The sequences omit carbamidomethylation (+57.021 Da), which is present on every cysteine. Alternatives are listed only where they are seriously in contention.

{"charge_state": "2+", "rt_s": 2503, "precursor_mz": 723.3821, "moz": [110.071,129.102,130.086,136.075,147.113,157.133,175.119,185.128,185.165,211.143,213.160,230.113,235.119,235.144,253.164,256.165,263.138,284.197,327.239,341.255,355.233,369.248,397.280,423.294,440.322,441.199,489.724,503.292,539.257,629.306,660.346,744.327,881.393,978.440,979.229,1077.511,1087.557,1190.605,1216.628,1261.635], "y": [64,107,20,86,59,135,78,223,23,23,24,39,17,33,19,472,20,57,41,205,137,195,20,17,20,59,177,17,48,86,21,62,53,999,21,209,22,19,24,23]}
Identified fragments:
175.119 y1 +R
629.306 y4 +QYY
744.327 y5 +D
881.393 y6 +H
441.199 y6 2+
978.440 y7 +P
489.724 y7 2+
1077.511 y8 +V
539.257 y8 2+
1190.605 y9 +I
1261.635 y10 +A
185.128 b2 +LA
256.165 b3 +A
369.248 b4 +I
157.133 a2
341.255 a4
185.165 int. IV-CO
213.160 int. IV
235.119 int. PH
284.197 int. AIV
355.233 int. AAIV
110.071 imm(H)
136.075 imm(Y)
Top hit: LAAIVPHDQYYR
Estimated confidence: high
Alternative assignments: none in contention
Mods: none
Calculated monoisotopic mass: 1444.7463 Da
Intensity explained: 87%
Bond coverage: 8 of 11
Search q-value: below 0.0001
Protein: Translin (A0A7M7Q1V5)
Location: 79-90
Organism: Nasonia vitripennis
Observed mass: 1444.750 Da
Order taken from the database: L1-A2, Q9-Y11

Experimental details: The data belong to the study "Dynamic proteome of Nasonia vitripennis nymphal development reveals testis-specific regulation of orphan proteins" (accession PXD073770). The sample originates from Nasonia vitripennis. Proteolysis: trypsin. Measurements were performed with Q Exactive HF as the instrument.